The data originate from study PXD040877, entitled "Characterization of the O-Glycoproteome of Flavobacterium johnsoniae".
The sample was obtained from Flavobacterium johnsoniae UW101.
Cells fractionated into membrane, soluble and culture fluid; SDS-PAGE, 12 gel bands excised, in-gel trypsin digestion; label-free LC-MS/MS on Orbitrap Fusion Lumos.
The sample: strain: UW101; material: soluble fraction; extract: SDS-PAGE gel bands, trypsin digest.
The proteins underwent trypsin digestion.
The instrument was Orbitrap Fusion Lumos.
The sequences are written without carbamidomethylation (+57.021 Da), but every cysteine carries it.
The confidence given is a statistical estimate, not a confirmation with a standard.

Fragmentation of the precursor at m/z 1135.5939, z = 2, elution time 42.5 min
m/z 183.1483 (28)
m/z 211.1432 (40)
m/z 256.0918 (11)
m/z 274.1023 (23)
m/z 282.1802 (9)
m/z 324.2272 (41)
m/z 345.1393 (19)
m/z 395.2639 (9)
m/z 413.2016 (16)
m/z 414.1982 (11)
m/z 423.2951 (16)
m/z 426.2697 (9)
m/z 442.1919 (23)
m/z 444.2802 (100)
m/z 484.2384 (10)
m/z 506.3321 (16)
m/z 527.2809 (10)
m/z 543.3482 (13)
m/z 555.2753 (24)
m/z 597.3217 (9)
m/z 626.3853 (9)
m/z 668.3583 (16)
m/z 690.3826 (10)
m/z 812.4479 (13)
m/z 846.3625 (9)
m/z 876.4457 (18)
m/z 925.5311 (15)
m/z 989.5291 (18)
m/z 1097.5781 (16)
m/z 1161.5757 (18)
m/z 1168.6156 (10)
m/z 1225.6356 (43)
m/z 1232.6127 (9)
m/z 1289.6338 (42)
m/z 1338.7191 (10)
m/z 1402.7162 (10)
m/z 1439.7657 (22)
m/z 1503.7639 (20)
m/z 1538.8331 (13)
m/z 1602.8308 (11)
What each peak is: 444.2802 [y4], 543.3482 [y5 +V], 690.3826 [y6 +M[Oxidation]], 876.4457 [y8 +GE], 989.5291 [y9 +I], 1161.5757 [y11 +GD], 1232.6127 [y12 +A], 1289.6338 [y13 +G], 1402.7162 [y14 +I], 1503.7639 [y15 +T], 1602.8308 [y16 +V], 274.1023 [b3 +ASD], 345.1393 [b4 +A], 442.1919 [b5 +P], 555.2753 [b6 +I], 668.3583 [b7 +I], 426.2697 [y4-H2O], 626.3853 [y6-CH4SO], 812.4479 [y8-CH4SO], 925.5311 [y9-CH4SO], 1097.5781 [y11-CH4SO], 1168.6156 [y12-CH4SO], 1225.6356 [y13-CH4SO], 1338.7191 [y14-CH4SO], 1439.7657 [y15-CH4SO], 1538.8331 [y16-CH4SO], 256.0918 [b3-H2O], 414.1982 [a5], 527.2809 [a6], 183.1483 [PI-CO internal], 211.1432 [PI internal], 282.1802 [API internal], 324.2272 [PII internal], 395.2639 [APII internal], 423.2951 [PIIV internal]
Possible identities:
1. ASDAPIIVTIGAGDIGEM[Oxidation]VPSIK (confidence 99%)
Mods: oxidation on M18
Error: -6.3 ppm
Intensity explained: 92%
Backbone bonds with an ion: 15 of 22
Species: Flavobacterium johnsoniae
Measured neutral mass: 2269.173 Da